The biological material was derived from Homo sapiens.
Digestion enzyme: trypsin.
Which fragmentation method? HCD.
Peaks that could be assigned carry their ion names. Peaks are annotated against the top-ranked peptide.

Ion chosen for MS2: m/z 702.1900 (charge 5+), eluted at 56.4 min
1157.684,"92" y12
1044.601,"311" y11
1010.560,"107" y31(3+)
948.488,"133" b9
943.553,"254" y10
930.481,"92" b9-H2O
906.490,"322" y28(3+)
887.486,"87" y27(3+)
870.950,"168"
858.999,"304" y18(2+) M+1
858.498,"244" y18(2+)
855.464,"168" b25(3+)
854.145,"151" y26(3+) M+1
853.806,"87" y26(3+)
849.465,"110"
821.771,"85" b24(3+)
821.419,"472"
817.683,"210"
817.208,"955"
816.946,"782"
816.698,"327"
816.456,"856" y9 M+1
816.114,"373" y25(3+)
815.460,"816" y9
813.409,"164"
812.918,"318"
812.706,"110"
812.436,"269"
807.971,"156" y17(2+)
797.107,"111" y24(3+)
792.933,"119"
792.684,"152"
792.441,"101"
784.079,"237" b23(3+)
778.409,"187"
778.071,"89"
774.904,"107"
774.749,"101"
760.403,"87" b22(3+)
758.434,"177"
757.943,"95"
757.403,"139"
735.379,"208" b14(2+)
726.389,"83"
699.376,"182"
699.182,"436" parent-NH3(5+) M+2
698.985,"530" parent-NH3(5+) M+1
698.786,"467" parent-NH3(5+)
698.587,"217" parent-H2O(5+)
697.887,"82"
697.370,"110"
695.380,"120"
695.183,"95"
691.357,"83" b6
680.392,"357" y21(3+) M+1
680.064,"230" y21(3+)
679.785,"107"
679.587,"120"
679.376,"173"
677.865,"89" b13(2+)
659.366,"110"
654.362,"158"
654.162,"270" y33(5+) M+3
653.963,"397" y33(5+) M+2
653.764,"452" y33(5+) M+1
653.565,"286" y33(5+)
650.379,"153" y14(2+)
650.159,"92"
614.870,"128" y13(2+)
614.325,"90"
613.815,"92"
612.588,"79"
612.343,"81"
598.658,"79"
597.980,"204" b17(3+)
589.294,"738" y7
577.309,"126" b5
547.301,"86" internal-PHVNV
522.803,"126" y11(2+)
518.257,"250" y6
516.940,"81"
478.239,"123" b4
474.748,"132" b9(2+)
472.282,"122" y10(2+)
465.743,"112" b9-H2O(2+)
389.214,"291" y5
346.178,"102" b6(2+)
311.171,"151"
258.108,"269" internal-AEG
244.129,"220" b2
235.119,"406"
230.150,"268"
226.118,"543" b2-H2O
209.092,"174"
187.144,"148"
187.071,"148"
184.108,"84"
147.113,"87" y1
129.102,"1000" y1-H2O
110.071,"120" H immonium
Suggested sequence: DKPHVNVGTIGHVDHGKTTLTAAITKILAEGGGAK - 0.99
Mods: none
Formula: C153H256N46O48
Calculated mass: 3505.9005 Da
Bonds covered: 23 of 34
Source protein: Elongation factor Tu, mitochondrial (TUFM, P49411)
Protein's organism: Homo sapiens
Neutral mass: 3505.914 Da
Order not fixed by the main ion series: D1-K2, P3-H4, H12-V13, H15-K17, T19-T21, G31-A34